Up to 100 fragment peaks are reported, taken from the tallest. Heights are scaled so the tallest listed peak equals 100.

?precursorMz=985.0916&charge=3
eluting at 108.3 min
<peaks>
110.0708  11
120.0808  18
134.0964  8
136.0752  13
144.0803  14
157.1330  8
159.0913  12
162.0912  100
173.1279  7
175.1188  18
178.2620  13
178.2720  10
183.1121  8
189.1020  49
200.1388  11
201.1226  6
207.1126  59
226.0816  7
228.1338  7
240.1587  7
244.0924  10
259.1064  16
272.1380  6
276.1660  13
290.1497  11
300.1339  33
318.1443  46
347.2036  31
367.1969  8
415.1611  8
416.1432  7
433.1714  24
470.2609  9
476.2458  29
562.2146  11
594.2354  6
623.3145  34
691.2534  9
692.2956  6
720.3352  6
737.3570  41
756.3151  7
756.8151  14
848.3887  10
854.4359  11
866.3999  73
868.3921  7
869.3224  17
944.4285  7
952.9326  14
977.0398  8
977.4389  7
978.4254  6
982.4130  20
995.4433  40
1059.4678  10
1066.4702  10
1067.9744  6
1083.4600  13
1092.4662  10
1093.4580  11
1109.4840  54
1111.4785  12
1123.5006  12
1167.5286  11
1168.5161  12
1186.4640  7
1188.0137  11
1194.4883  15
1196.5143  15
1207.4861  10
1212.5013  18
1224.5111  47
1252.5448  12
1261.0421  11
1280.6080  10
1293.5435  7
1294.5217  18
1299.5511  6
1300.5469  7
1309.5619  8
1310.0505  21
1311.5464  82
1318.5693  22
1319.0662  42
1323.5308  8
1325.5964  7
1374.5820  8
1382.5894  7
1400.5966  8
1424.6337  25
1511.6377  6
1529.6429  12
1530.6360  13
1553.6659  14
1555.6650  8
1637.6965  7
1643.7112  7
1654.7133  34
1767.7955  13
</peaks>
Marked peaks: -
Proposed sequence: no reliable match
Precursor neutral mass: 2952.253 Da

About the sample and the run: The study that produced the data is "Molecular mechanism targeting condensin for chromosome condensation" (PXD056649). The sample was taken from Saccharomyces cerevisiae. enzyme=trypsin. The instrument used was Orbitrap Fusion Lumos.